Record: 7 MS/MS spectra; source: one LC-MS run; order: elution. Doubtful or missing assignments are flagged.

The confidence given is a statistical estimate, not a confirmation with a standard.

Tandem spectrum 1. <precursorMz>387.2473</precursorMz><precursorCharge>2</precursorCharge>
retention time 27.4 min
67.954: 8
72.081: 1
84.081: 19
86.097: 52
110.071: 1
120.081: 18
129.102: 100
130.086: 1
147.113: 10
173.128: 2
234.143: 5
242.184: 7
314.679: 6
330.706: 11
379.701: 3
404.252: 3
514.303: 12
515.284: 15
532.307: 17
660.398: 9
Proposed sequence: LKQGLSK (0.90)
Calculated monoisotopic mass: 772.4807 Da
Share of listed intensity explained: 87%
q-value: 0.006
Source protein: Signal recognition particle receptor FtsY (ftsY, Q88CR9)
Protein's organism: Pseudomonas putida
Fragment assignments: y1-H2O = 129.10; L/I immonium = 86.10; K-NH3 immonium = 84.08; y5 = 532.31; y5-NH3 = 515.28; y5-H2O = 514.30; y6++ = 330.71; y1 = 147.11; y6 = 660.40; b2 = 242.18; y2 = 234.14; y4 = 404.25; y1-NH3 = 130.09

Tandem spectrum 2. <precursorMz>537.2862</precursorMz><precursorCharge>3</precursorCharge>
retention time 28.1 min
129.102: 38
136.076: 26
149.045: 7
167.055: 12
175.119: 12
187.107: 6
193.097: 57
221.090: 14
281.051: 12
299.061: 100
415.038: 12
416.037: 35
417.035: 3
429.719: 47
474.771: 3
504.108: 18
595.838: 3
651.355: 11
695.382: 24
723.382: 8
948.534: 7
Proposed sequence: none found

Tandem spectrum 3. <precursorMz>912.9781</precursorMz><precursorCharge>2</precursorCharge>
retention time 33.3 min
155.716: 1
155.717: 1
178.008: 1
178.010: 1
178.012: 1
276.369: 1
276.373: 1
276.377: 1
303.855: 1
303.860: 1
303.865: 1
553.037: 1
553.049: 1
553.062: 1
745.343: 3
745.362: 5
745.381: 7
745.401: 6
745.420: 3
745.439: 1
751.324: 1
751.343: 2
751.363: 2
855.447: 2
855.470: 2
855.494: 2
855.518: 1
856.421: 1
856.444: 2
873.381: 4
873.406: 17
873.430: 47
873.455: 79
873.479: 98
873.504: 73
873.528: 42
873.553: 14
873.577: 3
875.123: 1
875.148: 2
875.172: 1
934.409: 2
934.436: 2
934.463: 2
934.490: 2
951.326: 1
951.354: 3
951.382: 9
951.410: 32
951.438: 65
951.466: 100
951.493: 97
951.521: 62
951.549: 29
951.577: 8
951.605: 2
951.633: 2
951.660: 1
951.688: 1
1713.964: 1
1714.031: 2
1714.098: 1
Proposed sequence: no confident match

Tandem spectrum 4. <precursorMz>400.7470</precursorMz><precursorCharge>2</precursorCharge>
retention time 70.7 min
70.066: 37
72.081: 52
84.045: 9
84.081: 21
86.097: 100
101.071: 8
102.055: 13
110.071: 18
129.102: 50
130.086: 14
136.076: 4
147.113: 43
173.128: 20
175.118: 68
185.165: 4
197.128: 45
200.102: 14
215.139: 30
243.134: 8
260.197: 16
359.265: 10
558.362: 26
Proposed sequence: ELAQVIK (0.55) or ELAQVLK (0.20)
The I/L forms fit the peaks equally well.
Fragment assignments (best match): L/I immonium = 86.10; V immonium = 72.08; y1-H2O = 129.10; y1 = 147.11; a2 = 215.14; y5 = 558.36; K-NH3 immonium = 84.08; y2 = 260.20; y1-NH3 = 130.09; internal AQ = 200.10; a1 = 102.06; y3 = 359.27; E-H2O immonium = 84.05; b2 = 243.13; Q immonium = 101.07

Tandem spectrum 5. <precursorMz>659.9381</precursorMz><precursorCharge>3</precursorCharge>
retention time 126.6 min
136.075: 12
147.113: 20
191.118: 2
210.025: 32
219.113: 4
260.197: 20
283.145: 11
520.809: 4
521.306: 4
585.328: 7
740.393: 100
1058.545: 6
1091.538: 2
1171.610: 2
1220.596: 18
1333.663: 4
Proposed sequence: unknown

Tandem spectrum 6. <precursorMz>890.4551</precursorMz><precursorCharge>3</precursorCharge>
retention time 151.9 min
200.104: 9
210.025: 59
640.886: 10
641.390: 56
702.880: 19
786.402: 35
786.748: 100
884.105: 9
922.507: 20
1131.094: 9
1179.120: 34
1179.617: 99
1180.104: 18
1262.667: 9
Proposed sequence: no peptide assigned

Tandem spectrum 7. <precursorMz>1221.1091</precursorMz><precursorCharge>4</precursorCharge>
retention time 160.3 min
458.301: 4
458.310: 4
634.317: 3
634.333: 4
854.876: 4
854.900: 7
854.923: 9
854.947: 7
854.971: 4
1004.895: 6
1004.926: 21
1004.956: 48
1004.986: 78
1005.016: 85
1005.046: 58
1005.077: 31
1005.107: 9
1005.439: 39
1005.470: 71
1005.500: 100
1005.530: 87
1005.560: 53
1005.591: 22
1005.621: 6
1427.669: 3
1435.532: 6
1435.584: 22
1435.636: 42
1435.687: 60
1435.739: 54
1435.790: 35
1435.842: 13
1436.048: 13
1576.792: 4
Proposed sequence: no confident match

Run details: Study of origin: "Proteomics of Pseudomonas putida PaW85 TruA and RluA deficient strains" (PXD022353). The biological material was derived from Pseudomonas putida KT2440. Protease for the digest: trypsin. Recorded on LTQ Orbitrap XL.